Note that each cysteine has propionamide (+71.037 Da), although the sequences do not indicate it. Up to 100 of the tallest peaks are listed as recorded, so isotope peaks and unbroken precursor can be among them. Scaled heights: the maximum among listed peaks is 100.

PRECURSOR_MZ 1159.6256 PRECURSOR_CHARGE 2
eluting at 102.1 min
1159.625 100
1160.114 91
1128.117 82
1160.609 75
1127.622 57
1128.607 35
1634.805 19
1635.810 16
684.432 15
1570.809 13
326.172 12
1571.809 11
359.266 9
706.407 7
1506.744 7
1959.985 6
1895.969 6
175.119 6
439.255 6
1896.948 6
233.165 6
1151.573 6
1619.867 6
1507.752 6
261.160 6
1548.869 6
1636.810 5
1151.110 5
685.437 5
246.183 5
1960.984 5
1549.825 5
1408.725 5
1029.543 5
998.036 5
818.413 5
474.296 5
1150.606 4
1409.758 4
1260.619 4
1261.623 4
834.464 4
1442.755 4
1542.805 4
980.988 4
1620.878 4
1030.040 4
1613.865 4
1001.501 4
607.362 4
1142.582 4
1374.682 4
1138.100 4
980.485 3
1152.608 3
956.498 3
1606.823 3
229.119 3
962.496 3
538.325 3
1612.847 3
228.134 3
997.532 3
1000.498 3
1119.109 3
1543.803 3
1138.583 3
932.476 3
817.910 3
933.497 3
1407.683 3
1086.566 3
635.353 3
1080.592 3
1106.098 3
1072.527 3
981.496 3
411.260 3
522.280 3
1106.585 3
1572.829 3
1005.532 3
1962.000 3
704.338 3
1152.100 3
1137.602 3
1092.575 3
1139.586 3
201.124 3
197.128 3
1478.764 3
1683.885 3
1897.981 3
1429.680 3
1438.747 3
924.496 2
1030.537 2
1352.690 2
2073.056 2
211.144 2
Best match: no confident match

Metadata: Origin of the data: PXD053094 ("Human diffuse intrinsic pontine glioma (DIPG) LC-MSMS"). Sample species: Homo sapiens. Experimental condition: material: anti-Flag immunoprecipitate from whole-cell lysate; extract: Flag affinity pull-down, SDS-PAGE gel bands. Peptides were generated by digestion with trypsin. The spectra come from Q Exactive HF, and fragmentation was by HCD.